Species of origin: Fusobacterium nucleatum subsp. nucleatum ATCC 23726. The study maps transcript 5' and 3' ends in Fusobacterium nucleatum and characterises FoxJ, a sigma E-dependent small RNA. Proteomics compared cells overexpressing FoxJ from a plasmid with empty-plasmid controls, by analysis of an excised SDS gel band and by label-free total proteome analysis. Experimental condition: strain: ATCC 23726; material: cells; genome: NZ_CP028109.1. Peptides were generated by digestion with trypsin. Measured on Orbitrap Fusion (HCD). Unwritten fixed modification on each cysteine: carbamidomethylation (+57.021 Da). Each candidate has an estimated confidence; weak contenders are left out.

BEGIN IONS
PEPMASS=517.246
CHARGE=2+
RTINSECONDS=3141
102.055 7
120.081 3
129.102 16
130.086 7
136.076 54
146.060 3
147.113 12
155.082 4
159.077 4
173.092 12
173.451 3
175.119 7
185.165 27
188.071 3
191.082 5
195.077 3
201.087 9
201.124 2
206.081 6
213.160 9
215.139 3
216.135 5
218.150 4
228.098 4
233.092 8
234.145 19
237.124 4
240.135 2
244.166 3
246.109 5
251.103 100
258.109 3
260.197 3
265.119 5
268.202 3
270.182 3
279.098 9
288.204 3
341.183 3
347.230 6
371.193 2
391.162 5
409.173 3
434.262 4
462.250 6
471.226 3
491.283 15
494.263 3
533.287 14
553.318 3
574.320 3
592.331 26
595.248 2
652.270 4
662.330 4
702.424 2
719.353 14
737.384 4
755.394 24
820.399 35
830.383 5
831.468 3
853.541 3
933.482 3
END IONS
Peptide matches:
* DYYTGSLSK (near certain, 99%)
Modifications: none | Formula: C46H68N10O17 | Calculated monoisotopic mass: 1032.4764 Da | Matched intensity: 57% | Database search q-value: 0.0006 | Organism: Fusobacterium nucleatum | Stretches of unproven order: D1-Y2
Fragment assignments: 129.102 [y1-18] | 130.086 [y1-17] | 136.076 [Imm-Y] | 147.113 [y1] | 159.077 [int. TG] | 201.124 [int. SL] | 216.135 [y2-18] | 228.098 [int. TGS-18] | 234.145 [y2] | 237.124 [int. YT-28] | 246.109 [int. TGS] | 251.103 [a2] | 265.119 [int. YT] | 279.098 [b2] | 347.230 [y3] | 409.173 [int. YTGS] | 434.262 [y4] | 491.283 [y5] | 574.320 [y6-18] | 592.331 [y6] | 737.384 [y7-18] | 755.394 [y7]
Probable second peptide in the scan: VLTGEAGMVR/2 at m/z 516.78, with 175.119 [y1] | 213.160 [b2] | 462.250 [y4] | 533.287 [y5] | 662.330 [y6] | 719.353 [y7] | 820.399 [y8] | 933.482 [y9]